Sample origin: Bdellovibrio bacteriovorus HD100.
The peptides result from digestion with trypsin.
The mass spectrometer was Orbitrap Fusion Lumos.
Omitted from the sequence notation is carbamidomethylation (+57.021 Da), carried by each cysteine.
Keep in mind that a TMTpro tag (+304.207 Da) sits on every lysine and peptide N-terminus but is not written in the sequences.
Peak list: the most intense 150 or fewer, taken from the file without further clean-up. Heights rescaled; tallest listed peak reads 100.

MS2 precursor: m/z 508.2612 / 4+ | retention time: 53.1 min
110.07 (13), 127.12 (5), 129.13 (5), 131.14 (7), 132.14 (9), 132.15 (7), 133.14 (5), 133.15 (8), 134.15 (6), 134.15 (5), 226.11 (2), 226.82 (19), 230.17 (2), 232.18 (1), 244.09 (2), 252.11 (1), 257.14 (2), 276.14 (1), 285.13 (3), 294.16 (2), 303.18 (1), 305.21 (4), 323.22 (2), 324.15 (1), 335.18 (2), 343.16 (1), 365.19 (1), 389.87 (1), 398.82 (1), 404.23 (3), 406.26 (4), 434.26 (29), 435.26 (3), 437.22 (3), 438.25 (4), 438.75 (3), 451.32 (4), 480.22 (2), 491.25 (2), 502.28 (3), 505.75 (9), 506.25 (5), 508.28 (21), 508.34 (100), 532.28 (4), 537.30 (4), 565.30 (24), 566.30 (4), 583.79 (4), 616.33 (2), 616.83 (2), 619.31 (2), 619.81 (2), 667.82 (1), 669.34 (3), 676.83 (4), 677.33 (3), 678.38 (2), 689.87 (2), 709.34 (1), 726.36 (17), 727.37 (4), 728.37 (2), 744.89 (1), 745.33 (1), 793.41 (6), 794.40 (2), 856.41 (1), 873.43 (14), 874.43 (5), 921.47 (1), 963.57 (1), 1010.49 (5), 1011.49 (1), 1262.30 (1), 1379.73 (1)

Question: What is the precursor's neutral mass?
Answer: 2029.016 Da. Working: subtract the proton mass 1.00728 from the m/z, then multiply by 4.

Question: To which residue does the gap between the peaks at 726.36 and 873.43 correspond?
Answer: A residue mass of 147.07, that of phenylalanine (F), matches the observed gap of 147.07.

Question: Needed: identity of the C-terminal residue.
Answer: Residue: arginine (R).

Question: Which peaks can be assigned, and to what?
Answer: 303.18 y2 +QR, 404.23 y3 +T, 532.28 y4 +Q, 669.34 y5 +H, 335.18 y5++, 726.36 y6 +G, 873.43 y7 +F, 437.22 y7++, 1010.49 y8 +H, 505.75 y8++, 583.79 y10++ +GV, 619.31 y11++ +A, 676.83 y12++ +D, 434.26 b1 +E, 565.30 b2 +M, 678.38 b3 +L, 793.41 b4 +D, 921.47 b6 +AG, 709.34 y6-NH3, 667.82 y12-H2O++, 406.26 a1, 537.30 a2, 244.09 DAG internal, 257.14 HF-CO internal, 285.13 HF internal, 294.16 GVH internal, 343.16 DAGV internal, 110.07 immonium H, 305.21 tag ion, 127.12 tag reporter, 129.13 tag reporter, 131.14 tag reporter, 132.14 tag reporter, 132.15 tag reporter, 133.14 tag reporter, 133.15 tag reporter, 134.15 tag reporter, 134.15 tag reporter, 435.26 b1 iso1, 506.25 y8++ iso1, 566.30 b2 iso1, 619.81 y11++ iso1, 677.33 y12++ iso1, 727.37 y6 iso1, 728.37 y6 iso2, 794.40 b4 iso1, 874.43 y7 iso1, 1011.49 y8 iso1

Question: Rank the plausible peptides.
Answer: EMLDAGVHFGHQTQR, probability 99%

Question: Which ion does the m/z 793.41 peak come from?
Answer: The ion at m/z 793.41 is b4, corresponding to the first 4 residues (EMLD), charge 1+.

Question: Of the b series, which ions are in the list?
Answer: b1, b2, b3, b4 and b6.

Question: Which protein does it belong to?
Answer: Small ribosomal subunit protein uS2 (rpsB, Q6MGY6), residues 8 to 22.